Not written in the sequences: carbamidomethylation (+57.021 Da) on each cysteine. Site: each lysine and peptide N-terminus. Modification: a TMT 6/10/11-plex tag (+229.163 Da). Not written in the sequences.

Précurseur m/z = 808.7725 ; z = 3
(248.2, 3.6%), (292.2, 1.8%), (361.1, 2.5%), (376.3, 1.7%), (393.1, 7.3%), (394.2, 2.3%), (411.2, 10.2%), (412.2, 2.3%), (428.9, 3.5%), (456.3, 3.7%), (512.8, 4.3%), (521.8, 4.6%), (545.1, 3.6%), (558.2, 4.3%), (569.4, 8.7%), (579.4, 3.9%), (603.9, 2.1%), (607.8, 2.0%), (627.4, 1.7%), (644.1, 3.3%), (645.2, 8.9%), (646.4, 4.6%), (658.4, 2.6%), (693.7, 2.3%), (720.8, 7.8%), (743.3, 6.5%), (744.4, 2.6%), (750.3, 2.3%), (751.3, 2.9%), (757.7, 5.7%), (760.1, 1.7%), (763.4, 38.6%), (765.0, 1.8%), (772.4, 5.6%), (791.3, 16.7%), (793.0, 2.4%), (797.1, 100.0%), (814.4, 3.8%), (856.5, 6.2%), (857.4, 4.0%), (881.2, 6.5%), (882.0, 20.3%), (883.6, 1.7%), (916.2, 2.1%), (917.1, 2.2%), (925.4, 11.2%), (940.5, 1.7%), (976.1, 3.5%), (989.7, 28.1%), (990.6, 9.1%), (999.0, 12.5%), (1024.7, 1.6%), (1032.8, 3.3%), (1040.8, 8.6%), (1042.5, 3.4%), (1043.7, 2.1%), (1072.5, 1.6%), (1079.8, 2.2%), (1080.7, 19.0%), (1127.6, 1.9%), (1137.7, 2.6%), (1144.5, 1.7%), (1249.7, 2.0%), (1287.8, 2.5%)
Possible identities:
1. ELDINPLLCSPDGILALDAR - 90%
Mods: only the fixed ones; Elemental formula: C103[13C]4H179N26[15N]O34S; Theoretical neutral mass: 2423.2933 Da; Mass error: +1.0 ppm; From protein: Acetyl-CoA synthetase (PAPYR_1269, A0ABQ8UX06); Location: 817-836; Taxon: Paratrimastix pyriformis; Neutral mass: 2423.296 Da
Assigned peaks: 361.1 y_3, 658.4 y_6, 1040.8 y_10, 1127.6 y_11, 1287.8 y_12, 814.4 b_5, 1024.7 b_7, 1137.7 b_8, 976.1 b_16++, 1032.8 b_17++, 925.4 y_9-H2O, 797.1 y_15-H2O++, 569.4 b_3-H2O or b_8++

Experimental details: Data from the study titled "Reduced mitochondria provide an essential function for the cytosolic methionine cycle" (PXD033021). In terms of species, the sample is from Paratrimastix pyriformis. Sample details: material: cells; tmt channels: differential centrifugation subcellular fractions (LOPIT). The digest was prepared with trypsin. Fragmentation by CID; spectra measured on Orbitrap Fusion. Fragment m/z values are accurate only to about 0.5.